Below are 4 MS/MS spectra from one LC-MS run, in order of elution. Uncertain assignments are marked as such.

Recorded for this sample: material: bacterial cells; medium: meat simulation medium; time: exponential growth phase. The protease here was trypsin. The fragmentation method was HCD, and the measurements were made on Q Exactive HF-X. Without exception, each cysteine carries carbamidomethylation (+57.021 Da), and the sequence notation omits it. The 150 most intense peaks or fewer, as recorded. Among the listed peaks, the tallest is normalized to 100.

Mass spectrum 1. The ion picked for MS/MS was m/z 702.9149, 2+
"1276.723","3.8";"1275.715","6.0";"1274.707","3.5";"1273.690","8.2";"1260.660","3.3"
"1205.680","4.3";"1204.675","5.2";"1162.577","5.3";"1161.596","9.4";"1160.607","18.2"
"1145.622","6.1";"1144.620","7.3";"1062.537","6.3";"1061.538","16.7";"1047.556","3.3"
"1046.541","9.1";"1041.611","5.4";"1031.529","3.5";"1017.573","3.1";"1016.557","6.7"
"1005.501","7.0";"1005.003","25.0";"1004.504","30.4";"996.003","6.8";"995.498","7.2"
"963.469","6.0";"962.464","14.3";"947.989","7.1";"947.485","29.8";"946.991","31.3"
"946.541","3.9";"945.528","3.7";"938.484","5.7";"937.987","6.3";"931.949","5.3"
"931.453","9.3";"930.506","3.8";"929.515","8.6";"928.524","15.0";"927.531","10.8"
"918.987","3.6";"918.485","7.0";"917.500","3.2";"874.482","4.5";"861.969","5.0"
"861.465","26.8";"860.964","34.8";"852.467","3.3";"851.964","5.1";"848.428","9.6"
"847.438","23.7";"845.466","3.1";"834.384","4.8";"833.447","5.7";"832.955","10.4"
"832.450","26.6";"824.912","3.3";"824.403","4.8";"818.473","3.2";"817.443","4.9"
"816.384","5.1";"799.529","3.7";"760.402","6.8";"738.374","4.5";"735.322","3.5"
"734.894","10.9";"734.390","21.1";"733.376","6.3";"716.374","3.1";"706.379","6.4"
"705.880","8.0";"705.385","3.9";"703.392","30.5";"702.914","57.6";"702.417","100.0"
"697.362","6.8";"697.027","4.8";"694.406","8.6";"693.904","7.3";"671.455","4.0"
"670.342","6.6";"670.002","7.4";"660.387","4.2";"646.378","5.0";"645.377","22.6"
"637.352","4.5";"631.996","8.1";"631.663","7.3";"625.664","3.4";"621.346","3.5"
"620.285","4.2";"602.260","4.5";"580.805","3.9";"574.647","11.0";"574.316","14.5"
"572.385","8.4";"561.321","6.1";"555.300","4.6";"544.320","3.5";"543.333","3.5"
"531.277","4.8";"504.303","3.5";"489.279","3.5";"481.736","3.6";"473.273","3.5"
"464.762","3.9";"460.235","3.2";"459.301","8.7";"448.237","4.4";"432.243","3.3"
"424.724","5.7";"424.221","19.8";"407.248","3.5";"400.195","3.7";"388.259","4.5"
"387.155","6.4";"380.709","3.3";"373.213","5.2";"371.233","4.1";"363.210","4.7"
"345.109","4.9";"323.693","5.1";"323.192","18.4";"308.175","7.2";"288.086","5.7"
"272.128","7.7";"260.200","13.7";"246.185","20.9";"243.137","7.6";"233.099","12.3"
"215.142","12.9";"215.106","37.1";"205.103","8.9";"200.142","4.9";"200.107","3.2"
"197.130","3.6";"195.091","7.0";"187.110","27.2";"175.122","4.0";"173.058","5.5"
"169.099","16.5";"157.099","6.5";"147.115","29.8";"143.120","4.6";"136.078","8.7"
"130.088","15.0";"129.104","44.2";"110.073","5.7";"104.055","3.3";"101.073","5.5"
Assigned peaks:
ion	m/z
imm. Q	101.073
y1-H2O	129.104
y1-NH3	130.088
imm. Y	136.078
y1	147.115
b2	200.142
y2	260.200
b3	363.210
y3-NH3	371.233
y3	388.259
y4	459.301
b8-NH3^2	464.762
b8^2	473.273
y5	572.385
y6	671.455
prec-NH3^2	693.904
prec-NH3^2 iso1	694.406
prec^2	702.417
prec^2 iso1	702.914
b6	733.376
y7	799.529
b7	832.450
b7 iso1	833.447
b8-H2O	927.531
b8	945.528
b9	1016.557
y9	1041.611
b10	1144.620
b10 iso1	1145.622
y10	1204.675
y10 iso1	1205.680
y11	1275.715
y11 iso1	1276.723
What it could be:
1. KAYNQQVLAQLK at M+1	near certain
Modifications: none; Measured neutral mass: 1403.815 Da (M+1 peak)

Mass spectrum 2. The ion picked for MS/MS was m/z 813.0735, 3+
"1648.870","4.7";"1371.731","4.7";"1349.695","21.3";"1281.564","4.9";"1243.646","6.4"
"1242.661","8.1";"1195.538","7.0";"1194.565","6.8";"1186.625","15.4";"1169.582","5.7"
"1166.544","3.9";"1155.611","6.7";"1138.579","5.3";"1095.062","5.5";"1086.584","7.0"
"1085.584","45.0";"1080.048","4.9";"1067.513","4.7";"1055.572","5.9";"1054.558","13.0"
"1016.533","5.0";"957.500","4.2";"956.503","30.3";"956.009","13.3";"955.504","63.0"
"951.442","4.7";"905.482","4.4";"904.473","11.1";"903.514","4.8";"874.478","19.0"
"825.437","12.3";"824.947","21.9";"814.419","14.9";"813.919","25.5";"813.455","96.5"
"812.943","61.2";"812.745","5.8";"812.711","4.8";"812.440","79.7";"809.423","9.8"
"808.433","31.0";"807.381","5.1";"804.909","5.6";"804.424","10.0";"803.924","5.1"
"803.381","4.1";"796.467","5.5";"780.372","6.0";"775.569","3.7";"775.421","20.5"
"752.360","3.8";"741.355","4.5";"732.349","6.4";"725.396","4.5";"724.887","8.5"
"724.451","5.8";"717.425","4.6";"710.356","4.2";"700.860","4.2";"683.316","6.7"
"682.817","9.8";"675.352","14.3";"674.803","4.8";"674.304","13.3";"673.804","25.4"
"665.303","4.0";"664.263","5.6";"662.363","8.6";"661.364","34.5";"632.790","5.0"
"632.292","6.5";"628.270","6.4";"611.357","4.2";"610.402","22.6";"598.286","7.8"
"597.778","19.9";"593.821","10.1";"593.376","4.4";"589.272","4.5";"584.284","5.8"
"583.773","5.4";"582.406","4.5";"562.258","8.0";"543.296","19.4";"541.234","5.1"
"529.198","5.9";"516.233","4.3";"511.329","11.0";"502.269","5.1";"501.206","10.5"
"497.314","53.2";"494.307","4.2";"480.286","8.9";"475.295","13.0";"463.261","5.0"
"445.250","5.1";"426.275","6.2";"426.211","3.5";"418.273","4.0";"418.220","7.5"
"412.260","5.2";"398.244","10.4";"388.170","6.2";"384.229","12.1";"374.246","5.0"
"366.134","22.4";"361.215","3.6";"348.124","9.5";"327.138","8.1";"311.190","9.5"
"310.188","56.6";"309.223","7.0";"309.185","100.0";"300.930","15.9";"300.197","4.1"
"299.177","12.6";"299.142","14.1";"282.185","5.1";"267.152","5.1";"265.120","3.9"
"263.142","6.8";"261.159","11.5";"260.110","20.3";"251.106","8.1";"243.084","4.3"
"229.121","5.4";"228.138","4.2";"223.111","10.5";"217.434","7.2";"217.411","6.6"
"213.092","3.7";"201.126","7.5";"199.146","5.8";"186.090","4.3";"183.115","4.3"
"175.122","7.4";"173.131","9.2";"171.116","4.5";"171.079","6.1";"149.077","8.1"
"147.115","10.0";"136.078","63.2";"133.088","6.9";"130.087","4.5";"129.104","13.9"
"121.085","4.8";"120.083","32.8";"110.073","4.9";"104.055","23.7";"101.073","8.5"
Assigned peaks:
ion	m/z
imm. Q	101.073
imm. M	104.055
imm. H	110.073
imm. F	120.083
imm. F iso1	121.085
y1-H2O	129.104
y1-NH3	130.087
y1	147.115
b2-NH3	243.084
b2	260.110
y2	261.159
y3	374.246
b3	388.170
y4	475.295
b4	516.233
b10^2	562.258
b11-NH3^2	589.272
b11^2	597.778
b12-H2O^2	632.292
b12-H2O^2 iso1	632.790
y6	661.364
y6 iso1	662.363
b13-H2O^2	682.817
b13-H2O^2 iso1	683.316
b14-H2O^2	732.349
b14^2	741.355
b6	752.360
y7	808.433
y8	955.504
y8 iso1	956.503
y8 iso2	957.500
y9	1054.558
y20-H2O^2	1080.048
y10-NH3	1138.579
y10	1155.611
b11	1194.565
y11	1242.661
b12	1281.564
What it could be:
1. MQQQVHQADGASTVFFGETLNK at M+1	near certain
Modifications: none; Source protein: 3-dehydroquinate synthase domain-containing protein (CKN69_10450, A0A7Z8CZ49); Location: 1-22; Measured neutral mass: 2436.199 Da (M+1 peak)

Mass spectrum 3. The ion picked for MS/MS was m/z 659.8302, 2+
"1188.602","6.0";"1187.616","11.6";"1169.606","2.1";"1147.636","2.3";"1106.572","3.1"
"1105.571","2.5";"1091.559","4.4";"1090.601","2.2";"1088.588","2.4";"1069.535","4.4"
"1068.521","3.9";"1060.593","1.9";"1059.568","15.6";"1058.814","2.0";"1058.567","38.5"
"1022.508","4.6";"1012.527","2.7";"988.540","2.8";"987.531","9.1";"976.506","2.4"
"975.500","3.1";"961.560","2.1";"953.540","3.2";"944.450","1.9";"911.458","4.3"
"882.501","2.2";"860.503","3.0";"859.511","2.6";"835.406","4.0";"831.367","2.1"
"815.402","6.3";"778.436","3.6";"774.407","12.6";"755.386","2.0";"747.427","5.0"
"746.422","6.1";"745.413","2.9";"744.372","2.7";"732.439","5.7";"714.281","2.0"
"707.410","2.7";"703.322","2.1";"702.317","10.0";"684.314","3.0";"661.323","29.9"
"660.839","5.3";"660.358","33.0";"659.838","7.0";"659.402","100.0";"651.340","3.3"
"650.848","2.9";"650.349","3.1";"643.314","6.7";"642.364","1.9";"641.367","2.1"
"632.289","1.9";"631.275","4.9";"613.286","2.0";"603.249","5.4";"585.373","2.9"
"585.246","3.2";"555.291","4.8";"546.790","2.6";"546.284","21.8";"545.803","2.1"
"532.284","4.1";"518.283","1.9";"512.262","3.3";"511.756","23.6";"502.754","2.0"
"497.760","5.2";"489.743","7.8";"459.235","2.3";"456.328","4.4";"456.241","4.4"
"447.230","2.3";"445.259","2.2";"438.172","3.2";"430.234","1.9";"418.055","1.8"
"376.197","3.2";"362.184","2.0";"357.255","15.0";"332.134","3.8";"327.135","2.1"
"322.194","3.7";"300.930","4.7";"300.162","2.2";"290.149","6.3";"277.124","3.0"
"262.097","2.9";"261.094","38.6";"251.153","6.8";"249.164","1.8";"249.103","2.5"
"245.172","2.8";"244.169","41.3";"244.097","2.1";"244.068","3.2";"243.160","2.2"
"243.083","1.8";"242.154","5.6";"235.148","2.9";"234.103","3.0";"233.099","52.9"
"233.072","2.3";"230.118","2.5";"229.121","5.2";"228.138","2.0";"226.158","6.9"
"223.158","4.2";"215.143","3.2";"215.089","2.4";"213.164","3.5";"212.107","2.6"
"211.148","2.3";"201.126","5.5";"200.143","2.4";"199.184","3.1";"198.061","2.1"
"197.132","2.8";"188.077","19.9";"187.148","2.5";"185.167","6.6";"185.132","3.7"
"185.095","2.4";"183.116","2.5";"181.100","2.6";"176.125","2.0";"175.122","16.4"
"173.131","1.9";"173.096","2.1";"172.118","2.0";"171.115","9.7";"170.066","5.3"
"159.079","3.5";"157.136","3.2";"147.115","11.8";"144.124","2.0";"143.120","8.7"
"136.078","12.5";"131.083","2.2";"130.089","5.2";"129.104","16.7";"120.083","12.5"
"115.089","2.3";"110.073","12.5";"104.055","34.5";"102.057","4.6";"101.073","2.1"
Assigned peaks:
ion	m/z
imm. E	102.057
imm. M	104.055
imm. F	120.083
y1-H2O	129.104
y1-NH3	130.089
y1	147.115
y2-H2O	226.158
a2	233.099
a2 iso1	234.103
b2-H2O	243.083
y2	244.169
y2 iso1	245.172
b2	261.094
b2 iso1	262.097
int AD[Dehydrated]GT	327.135
b3	332.134
y3	357.255
y4	456.328
y5	585.373
y6	732.439
y9	987.531
y9 iso1	988.540
y10	1058.567
y10 iso1	1059.568
y11-H2O	1169.606
y11	1187.616
What it could be:
1. MEAD[Dehydrated]GTFEVLPK	toss-up
2. MEADGT[Dehydrated]FEVLPK	toss-up
The fragments leave the site open.
Source protein: Small ribosomal subunit protein uS2 (rpsB, A0A2R7ZZQ9); Location: 120-131; Measured neutral mass: 1317.646 Da

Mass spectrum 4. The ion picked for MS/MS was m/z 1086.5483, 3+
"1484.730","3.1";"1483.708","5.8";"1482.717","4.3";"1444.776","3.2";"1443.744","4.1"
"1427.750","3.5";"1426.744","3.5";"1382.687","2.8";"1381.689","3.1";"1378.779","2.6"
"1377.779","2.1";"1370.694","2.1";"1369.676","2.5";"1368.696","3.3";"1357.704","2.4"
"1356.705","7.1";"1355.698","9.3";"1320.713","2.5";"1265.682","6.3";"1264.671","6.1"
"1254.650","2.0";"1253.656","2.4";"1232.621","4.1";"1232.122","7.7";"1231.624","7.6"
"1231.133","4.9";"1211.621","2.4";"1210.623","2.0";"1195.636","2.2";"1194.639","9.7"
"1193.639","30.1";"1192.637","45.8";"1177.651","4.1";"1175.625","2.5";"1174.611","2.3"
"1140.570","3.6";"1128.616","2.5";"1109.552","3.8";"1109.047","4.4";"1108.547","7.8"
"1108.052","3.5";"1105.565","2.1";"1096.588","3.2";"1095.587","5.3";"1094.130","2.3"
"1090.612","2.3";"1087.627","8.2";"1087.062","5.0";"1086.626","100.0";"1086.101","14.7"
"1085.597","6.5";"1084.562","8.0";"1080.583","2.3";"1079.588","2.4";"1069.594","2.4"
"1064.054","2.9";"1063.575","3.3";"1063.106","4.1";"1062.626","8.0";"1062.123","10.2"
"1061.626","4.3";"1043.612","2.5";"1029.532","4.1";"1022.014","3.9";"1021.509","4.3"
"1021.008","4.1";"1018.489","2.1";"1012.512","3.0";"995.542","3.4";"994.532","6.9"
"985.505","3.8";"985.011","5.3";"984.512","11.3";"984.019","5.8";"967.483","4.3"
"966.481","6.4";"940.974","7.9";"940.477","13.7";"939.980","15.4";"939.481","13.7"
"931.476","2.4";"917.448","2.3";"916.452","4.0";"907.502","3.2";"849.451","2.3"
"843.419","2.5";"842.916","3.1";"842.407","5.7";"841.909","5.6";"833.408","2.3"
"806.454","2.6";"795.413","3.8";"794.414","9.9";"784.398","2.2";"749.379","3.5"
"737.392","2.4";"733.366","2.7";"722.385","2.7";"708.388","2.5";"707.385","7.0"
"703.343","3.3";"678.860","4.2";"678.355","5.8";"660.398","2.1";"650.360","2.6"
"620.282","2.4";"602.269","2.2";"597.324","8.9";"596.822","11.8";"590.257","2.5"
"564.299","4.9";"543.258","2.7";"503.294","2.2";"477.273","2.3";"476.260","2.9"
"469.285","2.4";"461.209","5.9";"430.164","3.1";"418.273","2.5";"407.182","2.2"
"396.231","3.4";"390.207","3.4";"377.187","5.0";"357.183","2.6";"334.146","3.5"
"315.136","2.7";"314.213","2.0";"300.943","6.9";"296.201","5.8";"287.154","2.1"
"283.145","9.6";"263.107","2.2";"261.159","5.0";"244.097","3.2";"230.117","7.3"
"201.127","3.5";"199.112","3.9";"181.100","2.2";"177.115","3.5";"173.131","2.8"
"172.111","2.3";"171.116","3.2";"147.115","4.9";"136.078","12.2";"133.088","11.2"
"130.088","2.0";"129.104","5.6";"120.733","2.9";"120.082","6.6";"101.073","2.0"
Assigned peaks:
ion	m/z
imm. Q	101.073
imm. F	120.082
y1-H2O	129.104
y1-NH3	130.088
imm. Y	136.078
y1	147.115
a2	173.131
b2	201.127
b3-H2O	296.201
b3	314.213
int DQA	315.136
int ADF	334.146
int QLD	357.183
int EFL	390.207
int DQAD	430.164
b4	477.273
y11^2	596.822
y11^2 iso1	597.324
y5	650.360
y12^2	678.355
y12^2 iso1	678.860
b6-H2O	703.343
y6	737.392
b13^2	784.398
y7	794.414
y7 iso1	795.413
b14-NH3^2	833.408
b14^2	841.909
b14^2 iso1	842.407
b14^2 iso2	842.916
b14^2 iso3	843.419
b7	849.451
y8	907.502
a8	984.512
y9	994.532
y9 iso1	995.542
b8	1012.512
y10	1095.587
y10 iso1	1096.588
b9	1140.570
y11	1192.637
y11 iso1	1193.639
y11 iso2	1194.639
y11 iso3	1195.636
b10	1253.656
b10 iso1	1254.650
y12	1355.698
y12 iso1	1356.705
y12 iso2	1357.704
b11	1368.696
y13	1426.744
y13 iso1	1427.750
What it could be:
1. LSLYDEKYQLDQADFAYPTSLGSNEFLK at M+2	near certain
Modifications: none; Source protein: Thiamine diphosphokinase (CKN69_10830, A0A5F0MCC7); Location: 171-198; Measured neutral mass: 3256.623 Da (M+2 peak)